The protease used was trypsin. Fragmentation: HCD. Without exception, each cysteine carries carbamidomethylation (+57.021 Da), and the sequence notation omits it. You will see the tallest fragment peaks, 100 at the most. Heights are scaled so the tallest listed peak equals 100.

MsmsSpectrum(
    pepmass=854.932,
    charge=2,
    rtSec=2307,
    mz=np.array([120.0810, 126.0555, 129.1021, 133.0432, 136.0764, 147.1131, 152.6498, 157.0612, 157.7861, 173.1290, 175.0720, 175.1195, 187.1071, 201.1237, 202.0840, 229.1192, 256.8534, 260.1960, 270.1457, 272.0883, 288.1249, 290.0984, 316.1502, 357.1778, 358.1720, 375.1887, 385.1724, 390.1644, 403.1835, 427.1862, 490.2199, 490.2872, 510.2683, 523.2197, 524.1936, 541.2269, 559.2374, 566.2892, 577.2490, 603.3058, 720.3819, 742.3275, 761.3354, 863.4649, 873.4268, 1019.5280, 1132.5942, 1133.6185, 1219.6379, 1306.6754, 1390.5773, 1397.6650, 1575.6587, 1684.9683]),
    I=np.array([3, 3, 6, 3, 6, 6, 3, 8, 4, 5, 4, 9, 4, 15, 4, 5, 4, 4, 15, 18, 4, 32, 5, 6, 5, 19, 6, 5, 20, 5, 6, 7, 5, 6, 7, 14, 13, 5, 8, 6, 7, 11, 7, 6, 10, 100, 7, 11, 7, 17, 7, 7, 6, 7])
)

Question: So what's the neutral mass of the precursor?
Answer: Mass (neutral) 1707.849 Da, computed as (m/z − 1.00728) × 2.

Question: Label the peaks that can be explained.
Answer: 147.1131 is y1, 260.1960 is y2, 490.2872 is y4, 720.3819 is y6, 1019.5280 is y9, 510.2683 is y9++, 1219.6379 is y11, 1306.6754 is y12, 175.0720 is b2, 290.0984 is b3, 403.1835 is b4, 490.2199 is b5, 577.2490 is b6, 129.1021 is y1-H2O, 157.0612 is b2-H2O, 272.0883 is b3-H2O, 385.1724 is b4-H2O, 559.2374 is b6-H2O, 375.1887 is a4, 173.1290 is int(IS-CO), 201.1237 is int(IS), 229.1192 is int(DI), 316.1502 is int(SDI)

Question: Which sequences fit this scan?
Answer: SSDISSIPTTTETEIK
Reliability: 0.99

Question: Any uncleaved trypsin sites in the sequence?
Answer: It has none.

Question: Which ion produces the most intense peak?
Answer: Ion: y9. m/z: 1019.5280. Corresponds to the last 9 residues (PTTTETEIK), charge 1+.